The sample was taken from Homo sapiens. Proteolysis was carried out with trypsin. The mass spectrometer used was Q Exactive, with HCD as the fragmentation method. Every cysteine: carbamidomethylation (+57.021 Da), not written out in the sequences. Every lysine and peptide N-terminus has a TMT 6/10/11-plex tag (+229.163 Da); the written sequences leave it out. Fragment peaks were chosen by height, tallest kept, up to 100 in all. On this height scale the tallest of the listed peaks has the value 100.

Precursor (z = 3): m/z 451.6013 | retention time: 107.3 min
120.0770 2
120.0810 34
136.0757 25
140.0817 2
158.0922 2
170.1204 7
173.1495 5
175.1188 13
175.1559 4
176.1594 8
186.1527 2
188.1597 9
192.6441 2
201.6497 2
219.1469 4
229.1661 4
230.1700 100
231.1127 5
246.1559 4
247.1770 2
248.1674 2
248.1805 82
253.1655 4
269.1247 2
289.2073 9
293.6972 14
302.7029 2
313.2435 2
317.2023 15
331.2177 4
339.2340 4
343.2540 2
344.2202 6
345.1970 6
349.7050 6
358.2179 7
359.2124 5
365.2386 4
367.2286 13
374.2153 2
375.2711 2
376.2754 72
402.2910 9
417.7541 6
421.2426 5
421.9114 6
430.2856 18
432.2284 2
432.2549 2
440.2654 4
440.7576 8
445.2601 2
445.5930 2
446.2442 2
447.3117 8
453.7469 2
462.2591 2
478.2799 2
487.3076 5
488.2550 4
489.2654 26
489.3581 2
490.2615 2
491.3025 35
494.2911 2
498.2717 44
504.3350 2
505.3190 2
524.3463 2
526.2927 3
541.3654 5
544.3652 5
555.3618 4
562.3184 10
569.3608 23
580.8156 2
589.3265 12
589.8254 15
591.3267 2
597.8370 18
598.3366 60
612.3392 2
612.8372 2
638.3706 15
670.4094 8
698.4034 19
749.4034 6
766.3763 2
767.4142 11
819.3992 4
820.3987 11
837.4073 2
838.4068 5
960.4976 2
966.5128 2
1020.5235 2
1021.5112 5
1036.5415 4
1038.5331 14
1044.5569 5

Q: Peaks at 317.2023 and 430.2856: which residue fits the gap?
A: The spacing comes out at 113.0833. That corresponds to leucine or isoleucine (L/I), residue mass 113.0841.

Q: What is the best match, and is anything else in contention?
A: SIREFDK
Certainty: near certain

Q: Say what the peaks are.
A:
230.1700: intact tag
376.2754: y1
491.3025: y2
120.0810: immonium F
489.2654: b6²⁺
569.3608: b3-NH3
698.4034: b4-NH3
430.2856: b2
638.3706: y3
317.2023: b1
293.6972: b3²⁺
767.4142: y4
402.2910: a2
289.2073: a1
358.2179: b4²⁺
749.4034: y4-H2O
349.7050: b4-NH3²⁺
246.1559: y2²⁺
960.4976: b6-NH3
462.2591: y5²⁺
453.7469: y5-NH3²⁺

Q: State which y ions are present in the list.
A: y1, y2, y3, y4 and y5.

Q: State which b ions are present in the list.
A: b1, b2, b3, b4 and b6.

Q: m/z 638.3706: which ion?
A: The identity of the m/z 638.3706 peak is y3: the last 3 residues (FDK), charge 1+.

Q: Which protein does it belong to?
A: Phospholipase ABHD3 (ABHD3, Q8WU67), residues 300 to 306.